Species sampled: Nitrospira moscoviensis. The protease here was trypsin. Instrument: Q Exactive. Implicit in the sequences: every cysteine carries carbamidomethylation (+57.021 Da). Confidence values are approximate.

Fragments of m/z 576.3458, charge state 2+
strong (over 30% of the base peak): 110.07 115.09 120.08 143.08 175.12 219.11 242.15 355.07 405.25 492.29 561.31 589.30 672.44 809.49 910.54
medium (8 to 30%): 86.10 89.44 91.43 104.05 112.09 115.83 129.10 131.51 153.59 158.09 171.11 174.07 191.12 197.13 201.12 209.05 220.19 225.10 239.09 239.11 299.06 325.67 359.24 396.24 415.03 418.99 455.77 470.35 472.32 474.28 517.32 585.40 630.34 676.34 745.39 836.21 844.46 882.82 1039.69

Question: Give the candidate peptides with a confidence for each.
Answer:
1) AAVTHSLLLAR (confidence 0.99)

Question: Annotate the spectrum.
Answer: y1 175.12 | y3 359.24 | y4 472.32 | y5 585.40 | y6 672.44 | y7 809.49 | y7++ 405.25 | y8 910.54 | y8++ 455.77 | b2 143.08 | b3 242.15 | y1-NH3 158.09 | y7-H2O++ 396.24 | a2 115.09 | int. AV 171.11 | int. VT 201.12 | int. HS 225.10 | int. TH 239.11 | imm L/I 86.10 | imm H 110.07 | imm R-NH3 112.09

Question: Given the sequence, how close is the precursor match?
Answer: A theoretical m/z of 576.3484 puts the error at -4.5 ppm.